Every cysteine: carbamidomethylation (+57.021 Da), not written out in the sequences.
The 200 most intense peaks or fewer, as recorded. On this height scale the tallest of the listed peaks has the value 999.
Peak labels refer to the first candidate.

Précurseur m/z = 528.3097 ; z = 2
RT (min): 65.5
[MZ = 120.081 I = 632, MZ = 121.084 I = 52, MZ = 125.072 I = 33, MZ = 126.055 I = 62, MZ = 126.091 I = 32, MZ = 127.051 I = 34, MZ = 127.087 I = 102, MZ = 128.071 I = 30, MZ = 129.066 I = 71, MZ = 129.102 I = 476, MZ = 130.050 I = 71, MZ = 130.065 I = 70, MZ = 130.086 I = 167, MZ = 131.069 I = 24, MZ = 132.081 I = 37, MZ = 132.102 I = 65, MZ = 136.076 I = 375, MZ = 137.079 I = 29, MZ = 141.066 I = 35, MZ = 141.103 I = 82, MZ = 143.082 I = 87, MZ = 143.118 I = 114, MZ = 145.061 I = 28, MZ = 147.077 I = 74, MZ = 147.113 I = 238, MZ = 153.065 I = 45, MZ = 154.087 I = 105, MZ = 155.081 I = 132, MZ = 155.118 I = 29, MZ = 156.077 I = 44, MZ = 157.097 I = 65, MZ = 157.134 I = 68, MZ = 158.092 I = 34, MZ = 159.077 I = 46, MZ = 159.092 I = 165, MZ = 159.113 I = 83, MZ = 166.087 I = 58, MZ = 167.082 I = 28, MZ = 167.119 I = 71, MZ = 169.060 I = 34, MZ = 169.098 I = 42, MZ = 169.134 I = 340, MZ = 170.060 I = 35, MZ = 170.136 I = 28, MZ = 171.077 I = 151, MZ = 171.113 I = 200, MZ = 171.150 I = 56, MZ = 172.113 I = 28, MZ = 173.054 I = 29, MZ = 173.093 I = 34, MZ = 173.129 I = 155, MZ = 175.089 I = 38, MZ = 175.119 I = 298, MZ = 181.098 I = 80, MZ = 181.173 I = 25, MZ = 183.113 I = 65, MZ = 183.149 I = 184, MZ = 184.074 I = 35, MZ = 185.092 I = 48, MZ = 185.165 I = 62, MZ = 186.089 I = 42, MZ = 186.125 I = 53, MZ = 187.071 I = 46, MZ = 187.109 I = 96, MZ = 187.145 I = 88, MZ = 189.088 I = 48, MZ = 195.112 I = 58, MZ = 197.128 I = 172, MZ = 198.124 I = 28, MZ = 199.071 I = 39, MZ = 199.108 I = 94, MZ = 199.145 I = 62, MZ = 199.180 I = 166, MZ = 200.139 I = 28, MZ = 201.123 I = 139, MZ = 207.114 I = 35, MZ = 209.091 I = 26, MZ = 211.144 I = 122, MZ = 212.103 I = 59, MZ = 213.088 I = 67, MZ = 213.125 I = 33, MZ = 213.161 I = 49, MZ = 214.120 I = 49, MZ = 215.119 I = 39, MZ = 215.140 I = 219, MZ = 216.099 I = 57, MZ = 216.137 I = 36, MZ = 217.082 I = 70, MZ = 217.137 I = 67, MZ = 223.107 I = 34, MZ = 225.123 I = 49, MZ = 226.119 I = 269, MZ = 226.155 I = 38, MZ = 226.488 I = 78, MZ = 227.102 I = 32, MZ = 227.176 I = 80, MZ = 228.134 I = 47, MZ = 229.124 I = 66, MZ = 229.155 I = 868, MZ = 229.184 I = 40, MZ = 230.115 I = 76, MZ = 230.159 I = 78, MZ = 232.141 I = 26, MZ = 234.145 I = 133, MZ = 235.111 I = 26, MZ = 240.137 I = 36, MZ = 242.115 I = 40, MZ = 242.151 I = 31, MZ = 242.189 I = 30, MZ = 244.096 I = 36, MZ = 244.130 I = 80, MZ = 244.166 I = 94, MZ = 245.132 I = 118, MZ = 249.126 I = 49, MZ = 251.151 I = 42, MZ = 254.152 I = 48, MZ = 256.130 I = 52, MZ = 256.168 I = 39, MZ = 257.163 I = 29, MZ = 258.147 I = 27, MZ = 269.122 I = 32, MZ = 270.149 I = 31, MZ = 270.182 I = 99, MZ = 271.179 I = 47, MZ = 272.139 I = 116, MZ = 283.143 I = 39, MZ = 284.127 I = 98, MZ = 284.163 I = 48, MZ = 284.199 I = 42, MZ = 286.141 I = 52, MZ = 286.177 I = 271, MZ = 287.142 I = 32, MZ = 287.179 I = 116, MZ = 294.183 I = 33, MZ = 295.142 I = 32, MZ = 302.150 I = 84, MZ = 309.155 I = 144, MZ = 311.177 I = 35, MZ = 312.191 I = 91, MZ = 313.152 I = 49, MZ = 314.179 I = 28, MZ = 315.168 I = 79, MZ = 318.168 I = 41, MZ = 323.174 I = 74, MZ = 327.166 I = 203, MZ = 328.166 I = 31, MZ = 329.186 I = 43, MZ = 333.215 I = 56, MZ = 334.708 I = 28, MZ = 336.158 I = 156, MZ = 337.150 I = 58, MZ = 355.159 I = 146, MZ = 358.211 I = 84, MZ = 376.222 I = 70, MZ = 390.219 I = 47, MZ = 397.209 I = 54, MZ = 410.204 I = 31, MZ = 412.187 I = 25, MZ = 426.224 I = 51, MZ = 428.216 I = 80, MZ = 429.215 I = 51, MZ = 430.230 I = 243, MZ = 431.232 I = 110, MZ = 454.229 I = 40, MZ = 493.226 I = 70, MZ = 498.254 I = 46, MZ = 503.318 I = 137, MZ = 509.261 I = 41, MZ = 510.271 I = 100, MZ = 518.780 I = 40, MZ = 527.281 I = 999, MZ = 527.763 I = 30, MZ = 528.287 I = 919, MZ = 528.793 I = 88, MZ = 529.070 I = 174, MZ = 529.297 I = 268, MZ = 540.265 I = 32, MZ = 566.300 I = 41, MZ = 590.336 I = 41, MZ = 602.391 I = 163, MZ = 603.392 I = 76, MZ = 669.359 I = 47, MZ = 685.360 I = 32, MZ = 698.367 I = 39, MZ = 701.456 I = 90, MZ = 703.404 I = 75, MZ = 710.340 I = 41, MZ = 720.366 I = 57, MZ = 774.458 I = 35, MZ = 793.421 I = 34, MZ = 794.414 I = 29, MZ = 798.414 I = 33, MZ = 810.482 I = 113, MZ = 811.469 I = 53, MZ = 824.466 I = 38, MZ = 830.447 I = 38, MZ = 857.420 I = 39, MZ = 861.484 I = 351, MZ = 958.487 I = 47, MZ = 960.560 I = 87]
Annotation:
129.102,y1-18
130.086,y1-17
141.066,a2
147.113,y1
169.060,b2
216.137,y2-18
234.145,y2
327.166,a4
328.166,a4 isotope
333.215,y3
337.150,b4-18
355.159,b4
454.229,b5
503.318,y5
602.391,y6
603.392,y6 isotope
701.456,y7
First choice: (pyro)-QGSVVVGIVSK (prob. 90%)
Mods: cyclisation to pyroglutamate on the N-terminus; Molecular formula: C47H82N12O15; Theoretical neutral mass: 1054.6023 Da; Precursor mass error: +2.4 ppm; Matched intensity: 11%; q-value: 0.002; Order taken from the database: Q1-G2, S3-V4, G7-I8

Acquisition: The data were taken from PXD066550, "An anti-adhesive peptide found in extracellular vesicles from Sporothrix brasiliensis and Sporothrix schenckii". The sample under study is from Sporothrix sp. Protease used: trypsin. The fragmentation method was HCD, and the measurements were made on Orbitrap Exploris 480.